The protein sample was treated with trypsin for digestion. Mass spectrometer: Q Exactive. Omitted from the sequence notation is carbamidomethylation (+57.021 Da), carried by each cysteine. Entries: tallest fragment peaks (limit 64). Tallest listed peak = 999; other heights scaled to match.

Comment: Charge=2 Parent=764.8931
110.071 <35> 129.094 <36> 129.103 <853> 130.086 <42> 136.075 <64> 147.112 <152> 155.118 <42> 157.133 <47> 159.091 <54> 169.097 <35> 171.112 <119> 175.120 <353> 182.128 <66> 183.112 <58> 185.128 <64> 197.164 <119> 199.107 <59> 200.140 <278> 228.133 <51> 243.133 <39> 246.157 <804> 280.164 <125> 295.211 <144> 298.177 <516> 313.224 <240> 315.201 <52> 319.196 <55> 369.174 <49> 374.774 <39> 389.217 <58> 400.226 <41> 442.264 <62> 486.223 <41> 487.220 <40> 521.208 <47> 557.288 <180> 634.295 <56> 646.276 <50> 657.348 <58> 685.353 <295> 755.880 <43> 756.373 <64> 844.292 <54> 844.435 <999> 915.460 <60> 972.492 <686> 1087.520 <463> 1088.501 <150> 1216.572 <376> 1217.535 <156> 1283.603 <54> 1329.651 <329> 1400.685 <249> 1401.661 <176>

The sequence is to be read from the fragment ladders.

The precursor at m/z 764.8931, charge 2+, has a neutral mass of 1527.772 Da.

y series read C-terminus first; origin at water plus a proton (19.018):
y1 175.120: +156.102 = R
y2 246.157: +71.037 = A
y4 521.208: +275.051 = tentatively C(+57.02) + D, order unknown
y5 634.295: +113.087 = L/I
y7 844.435: +210.140 = tentatively L/I + P, order unknown
y8 915.460: +71.025 = A
y9 972.492: +57.032 = G
y10 1087.520: +115.028 = D
y11 1216.572: +129.052 = E
y12 1329.651: +113.079 = L/I
y13 1400.685: +71.034 = A
MH+ exceeds the last y ion by 128.09, corresponding to K

b ions in order from the N-terminus, measured from a proton (1.007):
b2 200.140: +199.133 = tentatively A + K, order unknown
b3 313.224: +113.084 = L/I
b4 442.264: +129.040 = E
b5 557.288: +115.024 = D
b? 685.353: +128.065 = tentatively Q, or A + G, order unknown

These singly charged ions give only part of the sequence: KALEDGA<210.140>L<275.051>AR. Mass does not tell L from I, so L stands for either.

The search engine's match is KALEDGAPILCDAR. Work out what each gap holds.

PI weighs 210.137, for the gap of 210.140.
C[Carbamidomethyl]D weighs 275.058, for the gap of 275.051.
Whole peptide: calculated 1527.772 Da, measured 1527.772.

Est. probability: 99%
Assignments:
y1 175.12
y2 246.16
y4 521.21
y5 634.30
y7 844.44
y8 915.46
y9 972.49
y10 1087.52
y11 1216.57
y12 1329.65
y13 1400.69
b2 200.14
b3 313.22
b4 442.26
b5 557.29
b7 685.35
b2-H2O 182.13
b2-NH3 183.11
b3-H2O 295.21
prec-H2O++ 755.88
prec-NH3++ 756.37
internal AL-CO 157.13
internal AP 169.10
internal AL 185.13
internal LE 243.13